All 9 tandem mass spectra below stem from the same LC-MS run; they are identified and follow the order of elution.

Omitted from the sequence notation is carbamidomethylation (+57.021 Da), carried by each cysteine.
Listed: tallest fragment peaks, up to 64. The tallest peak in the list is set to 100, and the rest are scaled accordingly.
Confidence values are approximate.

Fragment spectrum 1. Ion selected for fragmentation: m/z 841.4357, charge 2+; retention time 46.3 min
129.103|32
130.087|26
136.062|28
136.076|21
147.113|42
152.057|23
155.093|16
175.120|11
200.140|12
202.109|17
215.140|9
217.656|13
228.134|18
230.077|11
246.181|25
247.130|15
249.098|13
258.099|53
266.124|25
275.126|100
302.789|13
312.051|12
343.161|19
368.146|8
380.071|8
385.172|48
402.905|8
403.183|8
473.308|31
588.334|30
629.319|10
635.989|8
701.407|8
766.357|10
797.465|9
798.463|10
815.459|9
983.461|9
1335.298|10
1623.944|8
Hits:
  HHQTYVTNLN[+0.9840]NLVK | 0.98
Assignments: y(1)-18 at 129.103 | y(1)-17 at 130.087 | immonium Y at 136.076 | y(1) at 147.113 | internal-NL-28 at 200.140 | internal-NL at 228.134 | internal-N[+0.9840]N at 230.077 | y(2) at 246.181 | a(2) at 247.130 | internal-HQ at 266.124 | b(2) at 275.126 | internal-NLN[+0.9840] at 343.161 | b(3)-18 at 385.172 | b(3) at 403.183 | y(4) at 473.308 | y(5) at 588.334 | y(6) at 701.407 | b(6) at 766.357 | y(7) at 815.459

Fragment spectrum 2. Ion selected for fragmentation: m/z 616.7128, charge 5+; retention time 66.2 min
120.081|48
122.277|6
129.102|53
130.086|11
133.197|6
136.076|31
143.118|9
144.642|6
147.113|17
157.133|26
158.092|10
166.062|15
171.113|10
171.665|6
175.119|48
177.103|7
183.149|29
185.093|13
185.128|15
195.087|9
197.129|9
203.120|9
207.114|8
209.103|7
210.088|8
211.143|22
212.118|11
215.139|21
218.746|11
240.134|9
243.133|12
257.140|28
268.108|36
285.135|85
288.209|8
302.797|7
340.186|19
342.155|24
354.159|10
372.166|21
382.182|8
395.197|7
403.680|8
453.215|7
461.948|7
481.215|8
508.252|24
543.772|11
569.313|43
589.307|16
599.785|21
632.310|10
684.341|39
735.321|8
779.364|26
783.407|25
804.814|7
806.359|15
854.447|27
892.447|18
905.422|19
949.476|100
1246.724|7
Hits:
  AYHPEHAVIGSTTPLEISANHAVN[+0.9840]GHSIR | 0.90
Assignments: immonium Y at 136.076 | y(1)-17 at 158.092 | y(1) at 175.119 | a(2) at 207.114 | internal-PLE at 340.186 | b(3)-18 at 354.159 | b(3) at 372.166 | b(7)^2 at 403.680 | b(8)^2 at 453.215 | y(5) at 569.313 | b(12)^2 at 632.310 | y(6) at 684.341 | b(6) at 735.321 | y(7) at 783.407 | b(7) at 806.359 | y(8) at 854.447 | b(8) at 905.422

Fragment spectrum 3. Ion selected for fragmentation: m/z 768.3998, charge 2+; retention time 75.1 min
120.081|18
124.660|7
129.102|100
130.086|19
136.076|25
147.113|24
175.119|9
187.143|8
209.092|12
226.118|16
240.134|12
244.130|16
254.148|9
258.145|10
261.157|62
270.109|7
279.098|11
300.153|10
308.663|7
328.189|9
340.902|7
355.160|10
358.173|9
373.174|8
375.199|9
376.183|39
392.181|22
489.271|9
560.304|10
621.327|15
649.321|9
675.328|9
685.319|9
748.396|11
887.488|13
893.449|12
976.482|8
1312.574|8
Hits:
  KEDYLVLDAIN[+0.9840]NK | 0.95
Assignments: y(1)-18 at 129.102 | y(1)-17 at 130.086 | immonium Y at 136.076 | y(1) at 147.113 | b(2)-18 at 240.134 | y(2)-17 at 244.130 | b(2) at 258.145 | y(2) at 261.157 | internal-DY at 279.098 | internal-VLD at 328.189 | b(3)-18 at 355.160 | y(3)-18 at 358.173 | b(3) at 373.174 | y(3) at 376.183 | internal-DYL at 392.181 | y(4) at 489.271 | y(5) at 560.304 | a(5) at 621.327 | b(5) at 649.321 | y(6) at 675.328 | b(6) at 748.396 | y(8) at 887.488 | b(8) at 976.482

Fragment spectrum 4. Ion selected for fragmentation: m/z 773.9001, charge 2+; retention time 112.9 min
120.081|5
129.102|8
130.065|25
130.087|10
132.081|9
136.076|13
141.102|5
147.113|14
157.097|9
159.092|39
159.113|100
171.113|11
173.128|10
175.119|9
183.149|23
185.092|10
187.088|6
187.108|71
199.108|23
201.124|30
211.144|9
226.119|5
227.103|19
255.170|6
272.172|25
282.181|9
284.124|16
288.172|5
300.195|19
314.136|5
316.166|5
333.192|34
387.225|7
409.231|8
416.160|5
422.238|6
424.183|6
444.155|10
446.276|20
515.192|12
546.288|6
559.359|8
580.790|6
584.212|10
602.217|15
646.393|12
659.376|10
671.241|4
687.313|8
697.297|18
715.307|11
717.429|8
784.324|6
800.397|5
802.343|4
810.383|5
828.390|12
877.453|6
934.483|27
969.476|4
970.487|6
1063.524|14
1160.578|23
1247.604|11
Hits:
  SVISPEGCASILWK | 0.99
Assignments: y(1)-18 at 129.102 | y(1)-17 at 130.087 | y(1) at 147.113 | internal-SP-28 at 157.097 | immonium W at 159.092 | a(2) at 159.113 | internal-IS-28 at 173.128 | internal-SP at 185.092 | b(2) at 187.108 | internal-PE-28 at 199.108 | internal-IS at 201.124 | internal-PE at 227.103 | b(3)-18 at 282.181 | internal-PEG at 284.124 | b(3) at 300.195 | internal-SPE at 314.136 | y(2)-17 at 316.166 | y(2) at 333.192 | b(4) at 387.225 | internal-PEGC at 444.155 | y(3) at 446.276 | internal-PEGCA at 515.192 | y(4) at 559.359 | y(10)^2 at 580.790 | y(5) at 646.393 | y(6) at 717.429 | y(7) at 877.453 | y(8) at 934.483 | y(9) at 1063.524 | y(10) at 1160.578 | y(11) at 1247.604

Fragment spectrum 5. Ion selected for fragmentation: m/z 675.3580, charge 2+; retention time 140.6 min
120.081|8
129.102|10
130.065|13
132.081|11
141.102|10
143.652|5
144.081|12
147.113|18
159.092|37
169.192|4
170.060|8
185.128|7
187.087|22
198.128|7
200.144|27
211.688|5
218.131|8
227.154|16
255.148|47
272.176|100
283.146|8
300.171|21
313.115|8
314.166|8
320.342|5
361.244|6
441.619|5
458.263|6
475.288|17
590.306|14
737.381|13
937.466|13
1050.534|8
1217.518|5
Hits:
  WILAEFN[+0.9840]NTIK | 0.95
Assignments: immonium F at 120.081 | y(1)-18 at 129.102 | y(1) at 147.113 | immonium W at 159.092 | internal-LA at 185.128 | a(2) at 272.176 | b(2) at 300.171 | y(3) at 361.244 | y(4)-17 at 458.263 | y(4) at 475.288 | y(5) at 590.306 | y(6) at 737.381 | y(8) at 937.466 | y(9) at 1050.534

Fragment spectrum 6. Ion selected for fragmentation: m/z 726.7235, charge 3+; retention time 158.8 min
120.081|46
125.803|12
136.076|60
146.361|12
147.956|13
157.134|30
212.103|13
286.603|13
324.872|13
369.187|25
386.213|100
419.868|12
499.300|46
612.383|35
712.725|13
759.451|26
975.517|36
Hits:
  AIQTALGGYQSISEFILPGGR | 0.90
Assignments: immonium F at 120.081 | immonium Y at 136.076 | a(2) at 157.134 | internal-PGG at 212.103 | y(4)-17 at 369.187 | y(4) at 386.213 | y(5) at 499.300 | y(6) at 612.383 | y(7) at 759.451 | y(9) at 975.517

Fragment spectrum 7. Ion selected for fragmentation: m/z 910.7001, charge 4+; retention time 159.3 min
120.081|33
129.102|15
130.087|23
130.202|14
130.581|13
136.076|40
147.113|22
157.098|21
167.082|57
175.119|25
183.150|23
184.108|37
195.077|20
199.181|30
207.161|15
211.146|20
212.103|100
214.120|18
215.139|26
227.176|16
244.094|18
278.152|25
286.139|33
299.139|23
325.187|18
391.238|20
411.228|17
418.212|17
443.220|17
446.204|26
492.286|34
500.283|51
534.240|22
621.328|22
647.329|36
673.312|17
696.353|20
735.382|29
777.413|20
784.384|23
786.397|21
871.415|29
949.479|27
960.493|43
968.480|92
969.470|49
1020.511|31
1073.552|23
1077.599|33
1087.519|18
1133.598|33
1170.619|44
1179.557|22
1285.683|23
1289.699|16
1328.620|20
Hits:
  N[+0.9840]GILDQVHAALPGYQIHEFGGIEPNPSYETLMK | 0.85
Assignments: immonium F at 120.081 | y(1)-18 at 129.102 | y(1)-17 at 130.087 | immonium Y at 136.076 | y(1) at 147.113 | y(2) at 278.152 | b(3) at 286.139 | y(3) at 391.238 | internal-PGYQ at 446.204 | y(4) at 492.286 | y(5) at 621.328 | y(6) at 784.384 | y(7) at 871.415 | b(9) at 949.479 | y(8) at 968.480 | b(10) at 1020.511 | b(11) at 1133.598 | y(10) at 1179.557

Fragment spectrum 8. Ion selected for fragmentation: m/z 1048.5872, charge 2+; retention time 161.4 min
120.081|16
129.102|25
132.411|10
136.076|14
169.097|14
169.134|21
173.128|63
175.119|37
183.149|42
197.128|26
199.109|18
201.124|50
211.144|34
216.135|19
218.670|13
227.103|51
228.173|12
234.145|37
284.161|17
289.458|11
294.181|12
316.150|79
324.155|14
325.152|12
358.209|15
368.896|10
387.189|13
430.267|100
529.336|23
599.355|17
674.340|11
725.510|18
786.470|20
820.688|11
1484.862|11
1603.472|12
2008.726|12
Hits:
  SIDAPEPIFGLAVTGVVPVSK | 0.90
Assignments: immonium F at 120.081 | y(1)-18 at 129.102 | internal-AP at 169.097 | internal-VP-28 at 169.134 | a(2) at 173.128 | internal-PI-28 at 183.149 | internal-VP at 197.128 | internal-PE-28 at 199.109 | b(2) at 201.124 | internal-PI at 211.144 | y(2)-18 at 216.135 | internal-PE at 227.103 | y(2) at 234.145 | internal-PVS at 284.161 | b(3) at 316.150 | internal-PEP at 324.155 | b(4) at 387.189 | y(4) at 430.267 | y(5) at 529.336 | internal-PIFGLA at 599.355 | y(8) at 786.470

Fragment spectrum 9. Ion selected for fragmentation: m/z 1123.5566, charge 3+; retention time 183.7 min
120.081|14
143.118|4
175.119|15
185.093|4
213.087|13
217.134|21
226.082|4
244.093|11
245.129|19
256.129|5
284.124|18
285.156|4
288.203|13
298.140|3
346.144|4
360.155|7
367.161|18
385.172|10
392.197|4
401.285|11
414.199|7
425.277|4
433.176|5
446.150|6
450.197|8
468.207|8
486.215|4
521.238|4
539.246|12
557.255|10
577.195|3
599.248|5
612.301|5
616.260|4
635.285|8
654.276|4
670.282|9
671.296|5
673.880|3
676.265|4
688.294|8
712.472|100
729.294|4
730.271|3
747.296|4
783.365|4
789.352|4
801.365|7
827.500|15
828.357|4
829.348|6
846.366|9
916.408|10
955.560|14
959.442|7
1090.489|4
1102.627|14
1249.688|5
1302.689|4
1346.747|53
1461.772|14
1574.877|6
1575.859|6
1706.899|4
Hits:
  GINESDMVLMPDATTAM[+15.9949]LDPFFQDPTLIIR picked at isotope +1 | 0.85
Assignments: immonium F at 120.081 | a(2) at 143.118 | y(1) at 175.119 | internal-PD-28 at 185.093 | internal-PD at 213.087 | internal-PF-28 at 217.134 | internal-NE-18 at 226.082 | internal-NE at 244.093 | internal-PF at 245.129 | internal-PDA at 284.124 | b(3) at 285.156 | y(2) at 288.203 | internal-DMV at 346.144 | internal-DPF at 360.155 | internal-PDAT at 385.172 | internal-PFF at 392.197 | y(3) at 401.285 | b(4) at 414.199 | internal-PTLI at 425.277 | internal-SDMV at 433.176 | internal-NESD at 446.150 | internal-PDATTA at 557.255 | b(6) at 616.260 | internal-PFFQD at 635.285 | y(11)^2 at 673.880 | y(6) at 712.472 | b(7)-18 at 729.294 | b(7)-17 at 730.271 | b(7) at 747.296 | y(7) at 827.500 | b(8)-18 at 828.357 | b(8)-17 at 829.348 | b(8) at 846.366 | y(8) at 955.560 | b(9) at 959.442 | b(10) at 1090.489 | y(9) at 1102.627 | y(10) at 1249.688 | y(11) at 1346.747 | y(12) at 1461.772 | y(13) at 1574.877

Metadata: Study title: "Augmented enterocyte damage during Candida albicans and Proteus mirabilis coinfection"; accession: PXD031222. Species listed for the study: Candida albicans and Proteus mirabilis HI4320. Sample conditions: strain: HI4320; medium: KBM cell culture medium; treatment: none (unconditioned medium); time: 5 h. The proteins had been digested by trypsin. The experiment used Q Exactive HF as its mass spectrometer.